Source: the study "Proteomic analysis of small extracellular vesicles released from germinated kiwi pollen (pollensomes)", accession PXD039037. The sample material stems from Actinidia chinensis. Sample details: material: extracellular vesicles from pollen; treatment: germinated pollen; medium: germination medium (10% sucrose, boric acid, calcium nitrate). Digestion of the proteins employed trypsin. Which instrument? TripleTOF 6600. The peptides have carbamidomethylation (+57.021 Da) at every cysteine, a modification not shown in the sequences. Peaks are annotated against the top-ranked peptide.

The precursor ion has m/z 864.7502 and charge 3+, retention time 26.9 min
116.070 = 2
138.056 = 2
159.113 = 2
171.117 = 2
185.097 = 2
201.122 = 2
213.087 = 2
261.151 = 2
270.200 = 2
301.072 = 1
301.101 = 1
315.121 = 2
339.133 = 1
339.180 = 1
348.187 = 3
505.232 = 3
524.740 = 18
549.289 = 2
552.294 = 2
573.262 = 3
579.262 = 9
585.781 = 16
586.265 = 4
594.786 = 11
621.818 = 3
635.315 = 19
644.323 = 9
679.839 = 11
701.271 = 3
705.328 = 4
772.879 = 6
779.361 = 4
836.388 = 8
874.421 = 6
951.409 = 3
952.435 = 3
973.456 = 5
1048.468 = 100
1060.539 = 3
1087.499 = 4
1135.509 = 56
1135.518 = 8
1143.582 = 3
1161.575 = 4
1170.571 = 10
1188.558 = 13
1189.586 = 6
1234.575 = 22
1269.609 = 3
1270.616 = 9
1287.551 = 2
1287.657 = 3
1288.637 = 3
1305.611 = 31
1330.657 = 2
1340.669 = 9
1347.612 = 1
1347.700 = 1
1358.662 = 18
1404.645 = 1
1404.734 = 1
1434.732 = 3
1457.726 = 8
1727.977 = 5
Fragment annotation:
y3 261.151
y4 348.187
y6 579.262
y8 779.361
y9 836.388
y10 951.409
y11 1048.468
y11 2+ 524.740
y12 1135.509
y13 1234.575
y14 1305.611
b9 874.421
b10 973.456
b11 1087.499
b12 1188.558
b12 2+ 594.786
b13 1287.657
b13 2+ 644.323
b14 1358.662
b14 2+ 679.839
b15 1457.726
b16 2+ 772.879
b12-H2O 1170.571
b12-H2O 2+ 585.781
b12-NH3 2+ 586.265
b13-H2O 1269.609
b13-NH3 1270.616
b13-H2O 2+ 635.315
b14-H2O 1340.669
int TV 201.122
int PD 213.087
Likeliest peptide: STLAGHSGYVNTVAVSPDGSLCASGGK (confidence 0.98)
Chemical formula: C108H174N32O40S; Explained intensity: 83%; Backbone bonds with an ion: 14 of 26; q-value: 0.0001; Stretches of unproven order: S1-Y9, S20-L21, C22-A23, G25-K27